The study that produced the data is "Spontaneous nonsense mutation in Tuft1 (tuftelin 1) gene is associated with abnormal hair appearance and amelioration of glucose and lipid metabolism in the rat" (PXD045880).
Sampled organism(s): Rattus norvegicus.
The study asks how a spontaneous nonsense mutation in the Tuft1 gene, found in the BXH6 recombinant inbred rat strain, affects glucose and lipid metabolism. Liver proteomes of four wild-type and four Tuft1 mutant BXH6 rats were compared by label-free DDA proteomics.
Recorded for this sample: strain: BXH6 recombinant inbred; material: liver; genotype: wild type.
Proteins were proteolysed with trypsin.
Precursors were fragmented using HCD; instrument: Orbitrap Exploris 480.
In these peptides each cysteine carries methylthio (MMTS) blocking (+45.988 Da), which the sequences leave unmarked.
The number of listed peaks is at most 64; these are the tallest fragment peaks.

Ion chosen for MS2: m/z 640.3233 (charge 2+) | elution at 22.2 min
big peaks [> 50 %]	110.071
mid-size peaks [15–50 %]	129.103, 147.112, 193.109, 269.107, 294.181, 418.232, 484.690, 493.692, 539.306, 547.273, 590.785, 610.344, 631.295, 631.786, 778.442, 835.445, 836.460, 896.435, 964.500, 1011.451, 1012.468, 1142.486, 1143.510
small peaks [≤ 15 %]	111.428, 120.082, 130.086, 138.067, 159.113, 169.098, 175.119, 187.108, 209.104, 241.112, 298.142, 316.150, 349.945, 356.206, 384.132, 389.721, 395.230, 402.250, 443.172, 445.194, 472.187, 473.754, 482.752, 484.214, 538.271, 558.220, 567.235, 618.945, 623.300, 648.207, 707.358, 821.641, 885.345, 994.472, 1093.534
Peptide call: VSEEGPAAHAGVR
Estimated confidence: 99%
Not ruled out: none found
Molecular formula: C53H86N18O19 | Monoisotopic mass: 1278.6317 Da | Precursor error: +0.3 ppm | Backbone bonds with an ion: 9 of 12 | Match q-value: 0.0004 | Residues the ladder does not order: P6-A7, A10-V12
What each peak is: 175.119 = y1, 402.250 = y4, 539.306 = y5, 610.344 = y6, 778.442 = y8, 389.721 = y8++, 835.445 = y9, 418.232 = y9++, 964.500 = y10, 482.752 = y10++, 1093.534 = y11, 547.273 = y11++, 590.785 = y12++, 187.108 = b2, 316.150 = b3, 445.194 = b4, 473.754 = y10-H2O++, 538.271 = y11-H2O++, 169.098 = b2-H2O, 298.142 = b3-H2O, 159.113 = a2, 209.104 = internal AH, 110.071 = imm(H)